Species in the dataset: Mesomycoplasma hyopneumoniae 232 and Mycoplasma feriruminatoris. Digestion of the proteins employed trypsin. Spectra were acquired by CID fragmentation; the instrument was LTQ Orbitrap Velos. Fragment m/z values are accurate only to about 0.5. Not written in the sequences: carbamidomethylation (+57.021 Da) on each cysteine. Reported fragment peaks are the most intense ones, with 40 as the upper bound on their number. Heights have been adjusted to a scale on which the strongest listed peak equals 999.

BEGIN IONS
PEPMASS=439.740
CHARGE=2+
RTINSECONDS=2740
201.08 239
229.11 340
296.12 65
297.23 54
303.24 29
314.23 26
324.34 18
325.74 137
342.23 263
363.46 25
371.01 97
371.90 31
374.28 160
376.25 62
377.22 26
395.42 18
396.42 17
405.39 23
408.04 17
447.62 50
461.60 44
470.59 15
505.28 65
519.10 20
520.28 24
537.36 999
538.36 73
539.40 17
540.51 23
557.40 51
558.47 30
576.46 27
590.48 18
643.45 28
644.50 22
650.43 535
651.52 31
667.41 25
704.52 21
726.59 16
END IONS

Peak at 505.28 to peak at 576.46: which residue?
The residue mass of alanine (A) is 71.04, which matches the gap of 71.18.

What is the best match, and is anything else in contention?
DLIYAQR - confident, 99%

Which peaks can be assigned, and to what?
537.36 y4+
650.43 y5+
229.11 b2+
342.23 b3+
201.08 a2+
374.28 y3+
325.74 y5++
538.36 y4+ isotope
505.28 b4+
651.52 y5+ isotope
303.24 y2+
576.46 b5+
314.23 a3+
520.28 y4-NH3+
704.52 b6+

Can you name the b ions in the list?
b2, b3, b4, b5 and b6.

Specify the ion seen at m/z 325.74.
The peak at m/z 325.74 comes from y5++, that is, the last 5 residues (IYAQR), charge 2+.